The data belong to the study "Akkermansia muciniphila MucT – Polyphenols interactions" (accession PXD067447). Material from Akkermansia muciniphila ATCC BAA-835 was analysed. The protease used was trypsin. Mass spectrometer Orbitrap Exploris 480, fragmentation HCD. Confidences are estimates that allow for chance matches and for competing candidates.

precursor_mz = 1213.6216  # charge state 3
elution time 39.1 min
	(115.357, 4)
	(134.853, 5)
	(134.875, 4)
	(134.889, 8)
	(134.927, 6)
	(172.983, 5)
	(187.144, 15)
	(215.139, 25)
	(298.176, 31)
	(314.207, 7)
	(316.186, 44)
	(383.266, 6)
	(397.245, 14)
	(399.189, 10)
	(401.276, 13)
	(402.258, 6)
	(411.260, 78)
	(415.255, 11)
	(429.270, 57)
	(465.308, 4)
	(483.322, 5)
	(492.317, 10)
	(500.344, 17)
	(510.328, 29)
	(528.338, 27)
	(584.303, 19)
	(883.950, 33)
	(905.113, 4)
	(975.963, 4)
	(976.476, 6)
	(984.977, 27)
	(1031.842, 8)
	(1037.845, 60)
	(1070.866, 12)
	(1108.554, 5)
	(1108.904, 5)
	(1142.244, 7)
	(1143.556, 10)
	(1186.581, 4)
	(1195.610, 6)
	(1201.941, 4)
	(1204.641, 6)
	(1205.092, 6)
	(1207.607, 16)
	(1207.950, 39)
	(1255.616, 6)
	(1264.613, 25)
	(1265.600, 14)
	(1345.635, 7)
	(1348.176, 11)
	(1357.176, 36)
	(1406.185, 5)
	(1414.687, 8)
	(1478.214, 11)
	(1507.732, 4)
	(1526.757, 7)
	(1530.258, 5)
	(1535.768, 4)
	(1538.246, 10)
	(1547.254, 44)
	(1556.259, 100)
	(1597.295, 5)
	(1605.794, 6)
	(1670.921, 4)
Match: TLTLVPSVDGKPYALDSDGNCWRVYPFIERAR, probability 90%
Monoisotopic mass: 3637.8351 Da
Error: +2.2 ppm
Matched intensity: 75%
Bond coverage: 11 of 31
Measured neutral mass: 3637.843 Da
Order not fixed by the main ion series: T1-L2, S7-V8, G10-K11, P12-D16, S17-D18, G19-E29, R30-R32
Ion assignments: a2 = 187.14 | b2 = 215.14 | b3-H2O = 298.18 | int(TLV) = 314.21 | b3 = 316.19 | int(LVPS) = 397.25 | int(PSVD) = 399.19 | a4 = 401.28 | y3 = 402.26 | b4-H2O = 411.26 | b4 = 429.27 | a5 = 500.34 | b5-H2O = 510.33 | b5 = 528.34 | int(PSVDGK) = 584.30 | y14²⁺ = 883.95 | y16-H2O²⁺ = 975.96 | y16-NH3²⁺ = 976.48 | y16²⁺ = 984.98 | y29³⁺ = 1108.55 | y30³⁺ = 1142.24 | parent-H2O³⁺ = 1207.61 | parent-NH3³⁺ = 1207.95 | y21-H2O²⁺ = 1255.62 | y21²⁺ = 1264.61 | y23-H2O²⁺ = 1348.18 | y23²⁺ = 1357.18 | y24²⁺ = 1414.69 | y26²⁺ = 1507.73 | y27-H2O²⁺ = 1547.25 | y27²⁺ = 1556.26 | y28-NH3²⁺ = 1597.30 | y28²⁺ = 1605.79